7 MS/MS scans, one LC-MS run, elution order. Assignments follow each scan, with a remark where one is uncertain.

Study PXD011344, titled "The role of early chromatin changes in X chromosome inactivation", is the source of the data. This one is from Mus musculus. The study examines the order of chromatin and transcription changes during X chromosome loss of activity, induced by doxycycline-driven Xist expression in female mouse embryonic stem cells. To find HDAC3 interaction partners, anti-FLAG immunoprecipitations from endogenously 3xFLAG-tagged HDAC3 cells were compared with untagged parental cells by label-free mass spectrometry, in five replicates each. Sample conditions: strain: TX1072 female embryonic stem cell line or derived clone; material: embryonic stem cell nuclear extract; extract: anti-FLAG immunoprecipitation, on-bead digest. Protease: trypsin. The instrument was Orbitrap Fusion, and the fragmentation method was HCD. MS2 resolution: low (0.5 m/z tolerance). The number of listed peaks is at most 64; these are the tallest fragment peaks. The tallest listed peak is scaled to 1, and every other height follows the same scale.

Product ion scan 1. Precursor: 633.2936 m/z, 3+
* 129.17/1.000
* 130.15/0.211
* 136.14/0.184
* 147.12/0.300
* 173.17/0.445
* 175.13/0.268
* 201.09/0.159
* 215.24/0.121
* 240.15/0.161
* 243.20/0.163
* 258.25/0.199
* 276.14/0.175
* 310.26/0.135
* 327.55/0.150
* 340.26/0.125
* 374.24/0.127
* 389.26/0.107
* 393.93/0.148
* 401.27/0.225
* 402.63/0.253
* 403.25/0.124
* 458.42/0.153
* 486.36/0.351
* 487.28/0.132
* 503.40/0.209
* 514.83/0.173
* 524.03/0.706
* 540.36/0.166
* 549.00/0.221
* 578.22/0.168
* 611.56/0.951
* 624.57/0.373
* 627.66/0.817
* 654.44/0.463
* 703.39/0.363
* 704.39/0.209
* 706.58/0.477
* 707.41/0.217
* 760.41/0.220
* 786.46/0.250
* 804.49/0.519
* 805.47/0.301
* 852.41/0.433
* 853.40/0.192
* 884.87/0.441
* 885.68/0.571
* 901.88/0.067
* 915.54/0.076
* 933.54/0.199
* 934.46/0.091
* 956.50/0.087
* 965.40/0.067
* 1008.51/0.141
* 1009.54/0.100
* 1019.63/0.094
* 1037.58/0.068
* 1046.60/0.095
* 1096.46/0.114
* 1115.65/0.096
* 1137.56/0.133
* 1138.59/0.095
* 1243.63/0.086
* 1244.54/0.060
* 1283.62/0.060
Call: KMEDGVGC[Dioxidation]LETAEEAKR (fair, 80%)
Annotated peaks:
y1: 175.13
y3: 374.24
y4: 503.40
y6: 703.39
y7: 804.49
y8: 933.54
y9: 1046.60
y9 2+: 524.03
y16 2+: 885.68
b3: 389.26
b8: 852.41
b9: 965.40
y7-H2O: 786.46
y8-H2O: 915.54
y8-H2O 2+: 458.42
y9-H2O 2+: 514.83
b2-NH3: 243.20
precursor-H2O 3+: 627.66
y6 isotope: 704.39
y7 isotope: 805.47
b8 isotope: 853.40
y8 isotope: 934.46

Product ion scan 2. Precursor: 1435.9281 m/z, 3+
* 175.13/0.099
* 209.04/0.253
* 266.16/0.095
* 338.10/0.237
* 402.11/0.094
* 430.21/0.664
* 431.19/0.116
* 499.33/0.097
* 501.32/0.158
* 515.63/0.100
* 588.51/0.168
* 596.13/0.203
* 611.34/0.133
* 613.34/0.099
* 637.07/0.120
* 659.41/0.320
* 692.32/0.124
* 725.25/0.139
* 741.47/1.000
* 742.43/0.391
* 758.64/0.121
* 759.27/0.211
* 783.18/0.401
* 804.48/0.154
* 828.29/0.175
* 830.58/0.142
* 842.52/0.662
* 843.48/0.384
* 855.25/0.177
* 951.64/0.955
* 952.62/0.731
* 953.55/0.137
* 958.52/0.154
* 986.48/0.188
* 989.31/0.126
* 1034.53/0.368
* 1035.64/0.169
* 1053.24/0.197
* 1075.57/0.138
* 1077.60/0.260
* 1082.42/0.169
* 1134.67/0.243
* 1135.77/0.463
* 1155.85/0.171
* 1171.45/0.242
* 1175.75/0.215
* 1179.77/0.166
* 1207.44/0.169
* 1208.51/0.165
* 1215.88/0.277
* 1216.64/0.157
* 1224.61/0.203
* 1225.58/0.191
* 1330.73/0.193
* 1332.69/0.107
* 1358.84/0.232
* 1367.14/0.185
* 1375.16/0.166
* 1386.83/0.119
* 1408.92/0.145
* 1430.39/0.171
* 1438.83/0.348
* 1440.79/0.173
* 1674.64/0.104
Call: AHEEEEEEEEENRDEEEGEATTEEDDKEEAVASAPSVK picked at isotope +1 (speculative, 35%)
Annotated peaks:
y4: 430.21
y5: 501.32
y6: 588.51
y7: 659.41
y10: 958.52
y13: 1330.73
y19 2+: 989.31
y21 2+: 1082.42
b2: 209.04
b3: 338.10
b5: 596.13
b6: 725.25
b24 2+: 1430.39
b19-H2O 2+: 1155.85
y8 or y22-H2O 3+: 758.64
y4 isotope: 431.19

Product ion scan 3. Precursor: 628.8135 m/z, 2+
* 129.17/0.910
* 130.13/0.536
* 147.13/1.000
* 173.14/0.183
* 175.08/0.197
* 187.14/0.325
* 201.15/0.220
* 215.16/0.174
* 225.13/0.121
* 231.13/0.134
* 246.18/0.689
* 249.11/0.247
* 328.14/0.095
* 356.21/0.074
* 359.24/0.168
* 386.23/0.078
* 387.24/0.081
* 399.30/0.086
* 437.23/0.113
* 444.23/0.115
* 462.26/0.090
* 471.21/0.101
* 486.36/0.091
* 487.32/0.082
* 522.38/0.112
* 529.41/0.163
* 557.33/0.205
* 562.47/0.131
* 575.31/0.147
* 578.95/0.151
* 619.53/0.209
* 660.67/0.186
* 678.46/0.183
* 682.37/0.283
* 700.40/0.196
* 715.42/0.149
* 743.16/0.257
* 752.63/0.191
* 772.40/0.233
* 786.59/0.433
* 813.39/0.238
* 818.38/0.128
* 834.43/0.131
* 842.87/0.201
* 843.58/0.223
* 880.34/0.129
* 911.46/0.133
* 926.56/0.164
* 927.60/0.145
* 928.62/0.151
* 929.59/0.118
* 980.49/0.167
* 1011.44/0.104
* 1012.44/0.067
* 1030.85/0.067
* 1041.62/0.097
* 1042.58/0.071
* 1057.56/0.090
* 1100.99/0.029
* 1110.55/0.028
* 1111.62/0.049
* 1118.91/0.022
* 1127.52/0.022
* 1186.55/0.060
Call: EFKGLGDC[Trioxidation]LVK (good, 90%)
Chemical formula: C54H89N13O19S | Calculated monoisotopic mass: 1255.6118 Da | Precursor mass error: +0.5 ppm | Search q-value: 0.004 | Order not shown by the fragments: K3-G4, G6-C8
Annotated peaks:
y1: 147.13
y2: 246.18
y3: 359.24
y6: 682.37
y9: 980.49
y10: 1127.52
b4: 462.26
b5: 575.31
b9: 1011.44
y1-H2O: 129.17
y8-H2O: 834.43
b3-H2O: 387.24
b4-H2O: 444.23
b5-H2O: 557.33
b8-H2O: 880.34
a2: 249.11
b9 isotope: 1012.44

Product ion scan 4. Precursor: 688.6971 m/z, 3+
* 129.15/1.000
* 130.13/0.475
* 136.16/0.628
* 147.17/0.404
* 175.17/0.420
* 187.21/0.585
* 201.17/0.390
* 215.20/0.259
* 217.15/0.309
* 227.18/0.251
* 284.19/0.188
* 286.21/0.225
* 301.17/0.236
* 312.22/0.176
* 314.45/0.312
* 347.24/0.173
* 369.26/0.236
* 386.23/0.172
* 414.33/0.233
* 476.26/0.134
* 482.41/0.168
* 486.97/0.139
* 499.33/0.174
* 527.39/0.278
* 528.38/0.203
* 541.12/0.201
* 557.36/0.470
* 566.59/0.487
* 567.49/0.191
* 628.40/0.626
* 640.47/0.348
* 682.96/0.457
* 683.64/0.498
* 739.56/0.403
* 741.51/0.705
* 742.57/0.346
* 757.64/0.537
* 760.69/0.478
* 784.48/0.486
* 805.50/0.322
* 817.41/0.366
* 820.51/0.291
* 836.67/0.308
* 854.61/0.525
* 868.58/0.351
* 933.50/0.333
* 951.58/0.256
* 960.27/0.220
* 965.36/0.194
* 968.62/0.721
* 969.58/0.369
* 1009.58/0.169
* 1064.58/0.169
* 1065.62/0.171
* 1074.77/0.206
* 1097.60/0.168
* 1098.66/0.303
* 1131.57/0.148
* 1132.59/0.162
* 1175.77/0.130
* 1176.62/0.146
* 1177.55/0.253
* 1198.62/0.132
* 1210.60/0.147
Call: KGDILTLLNSTNKDWW[Dioxidation]K (fair, 65%); alternatively KGDILTLLNSTNKDW[Dioxidation]WK (speculative, 20%)
Localization is not certain.
Annotated peaks (first sequence):
y1: 147.17
y7: 1009.58
y9: 1210.60
b3: 301.17
b4: 414.33
b5: 527.39
b6: 628.40
b7: 741.51
b8: 854.61
b14 2+: 757.64
y1-H2O: 129.15
y2-H2O: 347.24
b3-NH3: 284.19
b9 or y16 2+: 968.62
precursor-H2O 3+: 682.96
b7 isotope: 742.57

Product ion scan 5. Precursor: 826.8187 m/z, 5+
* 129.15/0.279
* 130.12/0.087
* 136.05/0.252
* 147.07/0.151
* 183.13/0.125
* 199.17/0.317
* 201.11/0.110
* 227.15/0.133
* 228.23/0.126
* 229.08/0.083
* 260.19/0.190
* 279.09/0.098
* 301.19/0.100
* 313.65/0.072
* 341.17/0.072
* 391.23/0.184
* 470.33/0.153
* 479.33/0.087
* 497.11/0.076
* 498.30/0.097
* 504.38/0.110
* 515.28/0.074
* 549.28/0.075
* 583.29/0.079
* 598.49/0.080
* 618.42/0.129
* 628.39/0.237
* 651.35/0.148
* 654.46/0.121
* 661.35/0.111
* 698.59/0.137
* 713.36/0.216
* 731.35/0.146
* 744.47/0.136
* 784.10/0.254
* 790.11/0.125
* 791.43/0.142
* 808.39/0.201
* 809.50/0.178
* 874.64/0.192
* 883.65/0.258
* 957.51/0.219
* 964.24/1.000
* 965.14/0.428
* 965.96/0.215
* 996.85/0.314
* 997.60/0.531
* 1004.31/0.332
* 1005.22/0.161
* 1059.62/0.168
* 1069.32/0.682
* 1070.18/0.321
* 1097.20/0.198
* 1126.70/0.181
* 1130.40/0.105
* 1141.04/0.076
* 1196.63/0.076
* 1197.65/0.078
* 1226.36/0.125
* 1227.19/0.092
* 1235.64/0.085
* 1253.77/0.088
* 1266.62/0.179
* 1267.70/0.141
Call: LIKNNASTDYDLSDKSINPLGGFVHYGEVTNDFIMLK picked at isotope +1 (good, 85%); alternatively LIKNNASTDYDLSDKSIN[Deamidated]PLGGFVHYGEVTNDFIMLK (speculative, 10%)
Deamidation and a 13C precursor both add about 1 Da.
Chemical formula: C185H286N46O59S | Calculated monoisotopic mass: 4128.0514 Da | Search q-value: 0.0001 | Order not shown by the fragments: K3-N5, S7-D9, L12-K15, I17-N18, P19-L20, G21-V24, H25-Y26, G27-D32
Annotated peaks (first sequence):
y1: 147.07
y2: 260.19
y3: 391.23
y4: 504.38
y5: 651.35
y11: 1266.62
y13 2+: 784.10
y17 2+: 964.24
y19 2+: 1069.32
y22 2+: 1226.36
y27 3+: 1004.31
b2: 227.15
b5: 583.29
b6: 654.46
b9: 957.51
b9 2+: 479.33
b11: 1235.64
b11 2+: 618.42
b16 2+: 883.65
b18 2+: 996.85
y1-H2O: 129.15
a2: 199.17
y19 3+ or a7: 713.36
y30 3+ or b21 2+: 1130.40
imm Y: 136.05
y11 isotope: 1267.70

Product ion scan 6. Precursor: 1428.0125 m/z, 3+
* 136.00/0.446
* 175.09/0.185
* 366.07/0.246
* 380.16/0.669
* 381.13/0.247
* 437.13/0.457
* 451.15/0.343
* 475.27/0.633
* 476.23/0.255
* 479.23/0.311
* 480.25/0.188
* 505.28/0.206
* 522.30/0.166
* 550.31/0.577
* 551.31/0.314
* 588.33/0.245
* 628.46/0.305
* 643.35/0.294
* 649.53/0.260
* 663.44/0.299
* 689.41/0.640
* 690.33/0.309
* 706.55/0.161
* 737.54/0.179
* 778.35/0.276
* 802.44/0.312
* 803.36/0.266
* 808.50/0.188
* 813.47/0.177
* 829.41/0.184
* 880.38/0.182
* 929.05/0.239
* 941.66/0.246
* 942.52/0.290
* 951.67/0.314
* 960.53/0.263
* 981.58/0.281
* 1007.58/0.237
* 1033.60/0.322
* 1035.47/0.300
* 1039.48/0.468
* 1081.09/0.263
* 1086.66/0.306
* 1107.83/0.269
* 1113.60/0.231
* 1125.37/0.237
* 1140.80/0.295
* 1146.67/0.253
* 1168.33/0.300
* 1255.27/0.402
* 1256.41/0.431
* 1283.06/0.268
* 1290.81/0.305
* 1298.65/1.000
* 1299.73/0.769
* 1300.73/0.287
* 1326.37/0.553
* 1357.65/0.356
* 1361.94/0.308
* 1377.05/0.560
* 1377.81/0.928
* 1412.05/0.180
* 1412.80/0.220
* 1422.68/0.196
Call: LCYVALDFEQEM[Oxidation]ATAASSSSLEKSYELPDGQVITIGNER picked at isotope +1 (good, 85%)
Chemical formula: C184H290N46O67S2 | Calculated monoisotopic mass: 4280.0141 Da | Order not shown by the fragments: L1-Y3, F8-M12, L21-E26, P28-D29, G30-V32, G36-E38
Annotated peaks:
y1: 175.09
y4: 475.27
y5: 588.33
y6: 689.41
y7: 802.44
y10: 1086.66
y12: 1298.65
y13 2+: 706.55
y19 2+: 1081.09
y21 2+: 1168.33
y23 2+: 1255.27
y24 2+: 1290.81
y25 2+: 1326.37
y26 2+: 1377.05
y27 2+: 1412.05
b3: 380.16
b4: 479.23
b5: 550.31
b6: 663.44
b7: 778.35
a5: 522.30
imm Y: 136.00
b3 isotope: 381.13
y4 isotope: 476.23
y6 isotope: 690.33
y12 isotope: 1299.73

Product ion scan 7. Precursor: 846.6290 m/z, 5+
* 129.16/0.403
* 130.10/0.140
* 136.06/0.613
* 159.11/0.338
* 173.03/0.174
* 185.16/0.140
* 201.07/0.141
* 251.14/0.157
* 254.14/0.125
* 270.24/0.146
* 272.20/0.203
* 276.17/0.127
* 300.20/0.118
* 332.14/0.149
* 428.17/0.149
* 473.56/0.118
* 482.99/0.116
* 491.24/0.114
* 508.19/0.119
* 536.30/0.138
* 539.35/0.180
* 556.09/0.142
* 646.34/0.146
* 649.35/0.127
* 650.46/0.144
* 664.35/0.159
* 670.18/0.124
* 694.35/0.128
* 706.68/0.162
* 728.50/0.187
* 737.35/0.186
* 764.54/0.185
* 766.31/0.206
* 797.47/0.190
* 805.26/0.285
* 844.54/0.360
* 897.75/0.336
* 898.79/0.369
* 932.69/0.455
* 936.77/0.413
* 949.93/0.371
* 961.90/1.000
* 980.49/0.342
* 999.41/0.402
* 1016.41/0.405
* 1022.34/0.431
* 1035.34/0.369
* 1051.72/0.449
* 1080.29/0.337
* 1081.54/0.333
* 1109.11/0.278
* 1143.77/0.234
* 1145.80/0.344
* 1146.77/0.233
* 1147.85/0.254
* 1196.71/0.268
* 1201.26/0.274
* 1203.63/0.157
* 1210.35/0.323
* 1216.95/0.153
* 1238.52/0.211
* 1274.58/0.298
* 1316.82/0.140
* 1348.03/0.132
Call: YSVWIGGSILASLSTFQQMWISKQEYDESGPSIVHRK picked at isotope +1 (fair, 65%); alternatively YSVWIGGSILASLSTFQQMWISKQ[Deamidated]EYDESGPSIVHRK (speculative, 10%); alternatively YSVWIGGSILASLSTFQQ[Deamidated]MWISKQEYDESGPSIVHRK (speculative, 10%)
Annotated peaks (first sequence):
y4: 539.35
y4 2+: 270.24
y9: 980.49
y12 2+: 694.35
y18 2+: 1080.29
y19 2+: 1145.80
y22 3+: 898.79
y27 3+: 1051.72
b2: 251.14
b4: 536.30
b5: 649.35
b19 2+: 1035.34
y1-H2O: 129.16
b3-H2O: 332.14
a4: 508.19
imm Y: 136.06
imm W: 159.11